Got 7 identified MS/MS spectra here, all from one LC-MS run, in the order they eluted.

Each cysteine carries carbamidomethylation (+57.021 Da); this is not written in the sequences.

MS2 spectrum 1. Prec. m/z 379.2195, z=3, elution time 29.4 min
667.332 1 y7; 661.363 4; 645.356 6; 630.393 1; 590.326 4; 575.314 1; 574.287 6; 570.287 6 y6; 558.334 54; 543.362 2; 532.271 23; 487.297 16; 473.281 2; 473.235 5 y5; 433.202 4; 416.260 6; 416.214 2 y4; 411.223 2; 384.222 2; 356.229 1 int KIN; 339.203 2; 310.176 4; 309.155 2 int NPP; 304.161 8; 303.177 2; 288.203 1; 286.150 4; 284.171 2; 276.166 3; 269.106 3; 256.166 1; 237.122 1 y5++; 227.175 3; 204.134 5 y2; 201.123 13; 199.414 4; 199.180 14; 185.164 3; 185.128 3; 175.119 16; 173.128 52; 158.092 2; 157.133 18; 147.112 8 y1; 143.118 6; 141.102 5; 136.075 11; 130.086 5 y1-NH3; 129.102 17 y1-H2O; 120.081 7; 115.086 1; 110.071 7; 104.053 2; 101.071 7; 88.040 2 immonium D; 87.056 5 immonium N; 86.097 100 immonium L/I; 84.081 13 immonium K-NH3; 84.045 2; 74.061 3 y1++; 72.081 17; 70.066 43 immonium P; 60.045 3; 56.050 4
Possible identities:
1) IKINPPGPDGK (confidence 98%)
Mods: none

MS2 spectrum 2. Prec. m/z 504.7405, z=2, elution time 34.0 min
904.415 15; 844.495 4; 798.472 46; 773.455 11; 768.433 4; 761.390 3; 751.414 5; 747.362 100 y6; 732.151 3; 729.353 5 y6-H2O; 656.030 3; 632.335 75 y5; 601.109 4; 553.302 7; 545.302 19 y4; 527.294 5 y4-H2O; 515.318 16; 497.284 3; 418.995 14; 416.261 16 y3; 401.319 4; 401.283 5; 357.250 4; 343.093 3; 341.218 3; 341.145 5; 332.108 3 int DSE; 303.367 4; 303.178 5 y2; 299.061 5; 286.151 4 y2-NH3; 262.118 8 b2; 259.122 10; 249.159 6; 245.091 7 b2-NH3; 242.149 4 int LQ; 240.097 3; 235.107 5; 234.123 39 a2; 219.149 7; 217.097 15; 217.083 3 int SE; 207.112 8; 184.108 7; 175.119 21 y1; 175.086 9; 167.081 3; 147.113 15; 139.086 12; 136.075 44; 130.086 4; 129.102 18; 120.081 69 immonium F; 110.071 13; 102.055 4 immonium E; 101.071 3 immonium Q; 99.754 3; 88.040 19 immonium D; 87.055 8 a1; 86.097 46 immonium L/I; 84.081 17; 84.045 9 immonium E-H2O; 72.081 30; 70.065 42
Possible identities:
1) NFDSELQR (confidence 99%)
Mods: none

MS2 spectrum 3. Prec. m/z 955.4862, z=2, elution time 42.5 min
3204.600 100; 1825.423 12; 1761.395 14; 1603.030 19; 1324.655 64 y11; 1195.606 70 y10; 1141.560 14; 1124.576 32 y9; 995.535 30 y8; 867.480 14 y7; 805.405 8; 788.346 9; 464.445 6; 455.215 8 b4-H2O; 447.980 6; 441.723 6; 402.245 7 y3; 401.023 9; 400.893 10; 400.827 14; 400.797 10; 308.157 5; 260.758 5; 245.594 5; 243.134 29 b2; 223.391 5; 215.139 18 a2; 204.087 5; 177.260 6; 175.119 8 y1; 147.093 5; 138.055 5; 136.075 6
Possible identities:
1) LEETLEAEQLNHTNLR (confidence 99%)
Mods: none

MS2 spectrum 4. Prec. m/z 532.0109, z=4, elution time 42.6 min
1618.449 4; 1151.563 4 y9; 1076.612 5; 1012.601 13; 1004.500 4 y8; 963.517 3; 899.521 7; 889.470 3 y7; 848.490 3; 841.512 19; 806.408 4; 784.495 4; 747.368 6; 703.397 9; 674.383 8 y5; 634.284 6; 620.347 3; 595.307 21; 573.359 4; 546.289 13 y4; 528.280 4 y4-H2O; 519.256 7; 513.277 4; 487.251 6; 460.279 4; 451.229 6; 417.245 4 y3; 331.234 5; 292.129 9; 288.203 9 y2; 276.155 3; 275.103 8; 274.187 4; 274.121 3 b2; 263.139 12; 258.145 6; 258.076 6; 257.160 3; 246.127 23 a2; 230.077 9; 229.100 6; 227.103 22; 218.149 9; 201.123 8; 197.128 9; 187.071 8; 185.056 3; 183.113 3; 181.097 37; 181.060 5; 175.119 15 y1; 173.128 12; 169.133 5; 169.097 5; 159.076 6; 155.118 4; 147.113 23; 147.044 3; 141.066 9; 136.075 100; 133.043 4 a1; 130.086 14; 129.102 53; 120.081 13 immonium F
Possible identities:
1) CLQESIDKFDSQKEELR (confidence 99%)
Mods: only the fixed ones
Protein's organism: Schistosoma mansoni
Apparently also in the isolation window: YQPEIDKM[+15.9949]IELAK (3+), giving y1 147.11, y2 218.15, b2 292.13, y3 331.23, y4 460.28, y5 573.36, y7 848.49, y8 963.52

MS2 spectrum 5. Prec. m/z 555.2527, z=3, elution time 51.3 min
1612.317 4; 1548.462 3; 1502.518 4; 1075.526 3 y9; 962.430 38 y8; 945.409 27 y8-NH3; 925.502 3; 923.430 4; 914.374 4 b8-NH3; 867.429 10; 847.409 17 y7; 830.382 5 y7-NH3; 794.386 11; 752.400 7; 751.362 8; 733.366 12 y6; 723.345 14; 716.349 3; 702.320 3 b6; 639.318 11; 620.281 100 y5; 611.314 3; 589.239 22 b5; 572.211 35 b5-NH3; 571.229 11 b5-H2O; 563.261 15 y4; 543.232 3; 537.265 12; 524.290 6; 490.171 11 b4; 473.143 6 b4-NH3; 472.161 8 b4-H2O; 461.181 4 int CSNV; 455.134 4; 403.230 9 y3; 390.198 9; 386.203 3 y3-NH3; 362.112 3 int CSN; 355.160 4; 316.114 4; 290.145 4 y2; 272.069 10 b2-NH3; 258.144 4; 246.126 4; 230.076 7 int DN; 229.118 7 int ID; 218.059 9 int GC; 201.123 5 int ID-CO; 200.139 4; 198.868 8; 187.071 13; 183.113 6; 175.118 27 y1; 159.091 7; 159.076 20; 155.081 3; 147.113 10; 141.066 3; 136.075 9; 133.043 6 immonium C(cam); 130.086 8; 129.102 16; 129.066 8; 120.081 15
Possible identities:
1) QCSNVIDNLGCIDR (confidence 99%)
Mods: only the fixed ones
Protein's organism: Schistosoma mansoni
Apparently also in the isolation window: AGNDLDFMVK (2+), giving b2 129.07, y1 147.11, y4 524.29, y5 639.32, y6 752.40, y7 867.43

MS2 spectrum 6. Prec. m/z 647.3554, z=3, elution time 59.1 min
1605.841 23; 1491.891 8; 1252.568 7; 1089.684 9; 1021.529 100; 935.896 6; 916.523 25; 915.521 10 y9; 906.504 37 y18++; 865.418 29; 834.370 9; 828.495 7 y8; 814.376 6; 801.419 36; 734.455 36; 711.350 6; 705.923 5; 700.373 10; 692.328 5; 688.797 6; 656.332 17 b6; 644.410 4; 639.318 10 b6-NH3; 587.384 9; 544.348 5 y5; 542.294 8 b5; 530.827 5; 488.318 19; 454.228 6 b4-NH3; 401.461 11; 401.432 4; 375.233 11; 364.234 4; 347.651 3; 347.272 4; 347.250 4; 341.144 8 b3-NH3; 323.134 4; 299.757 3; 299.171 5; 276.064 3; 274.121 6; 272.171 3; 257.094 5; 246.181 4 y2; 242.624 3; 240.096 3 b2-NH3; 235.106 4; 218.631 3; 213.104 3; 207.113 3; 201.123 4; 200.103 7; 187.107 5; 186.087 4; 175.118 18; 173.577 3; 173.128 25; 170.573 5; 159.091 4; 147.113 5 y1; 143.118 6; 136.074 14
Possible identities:
1) QQTLANAQAVSANVANLVK (confidence 90%)
Mods: none
Apparently also in the isolation window: LCDGDFVILSR (2+), giving y1 175.12, b2 274.12, y3 375.23, y4 488.32, y5 587.38, y6 734.46, y9 1021.53

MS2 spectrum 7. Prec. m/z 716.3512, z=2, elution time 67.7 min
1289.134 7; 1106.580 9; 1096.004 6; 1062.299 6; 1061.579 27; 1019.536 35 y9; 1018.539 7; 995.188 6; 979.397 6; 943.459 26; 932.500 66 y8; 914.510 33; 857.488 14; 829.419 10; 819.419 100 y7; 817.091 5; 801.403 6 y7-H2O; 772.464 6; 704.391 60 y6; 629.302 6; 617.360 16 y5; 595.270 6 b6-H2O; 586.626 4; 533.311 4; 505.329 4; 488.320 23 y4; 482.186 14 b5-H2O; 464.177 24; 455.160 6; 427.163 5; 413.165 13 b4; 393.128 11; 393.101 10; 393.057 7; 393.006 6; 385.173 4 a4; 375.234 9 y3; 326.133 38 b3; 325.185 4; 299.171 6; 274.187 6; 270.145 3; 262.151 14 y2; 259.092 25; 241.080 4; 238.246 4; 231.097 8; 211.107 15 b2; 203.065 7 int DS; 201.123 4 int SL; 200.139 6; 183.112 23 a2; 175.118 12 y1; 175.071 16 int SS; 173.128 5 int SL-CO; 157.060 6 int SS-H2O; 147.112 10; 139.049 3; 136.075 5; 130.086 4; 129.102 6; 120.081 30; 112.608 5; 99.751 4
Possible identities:
1) [-17.0265]-QVDSSLDSELLSR (confidence 99%)
Mods: cyclisation to pyroglutamate on the N-terminus
Protein's organism: Schistosoma mansoni
Apparently also in the isolation window: EEIFGPVQCILK (2+), giving y1 147.11, b2 259.09, y4 533.31, y7 857.49, y8 914.51, y9 1061.58

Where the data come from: The sample was sourced from Schistosoma mansoni. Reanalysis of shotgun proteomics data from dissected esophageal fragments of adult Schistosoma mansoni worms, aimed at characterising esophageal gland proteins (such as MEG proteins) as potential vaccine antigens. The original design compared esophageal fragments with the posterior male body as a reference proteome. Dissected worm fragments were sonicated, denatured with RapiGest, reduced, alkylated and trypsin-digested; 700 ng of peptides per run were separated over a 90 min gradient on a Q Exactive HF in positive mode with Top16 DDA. Conditions of this sample: material: esophageal fragment of adult worm; time: adult, 45 days after mouse infection. The enzyme used for digestion was trypsin. The instrument in this experiment was Q Exactive HF.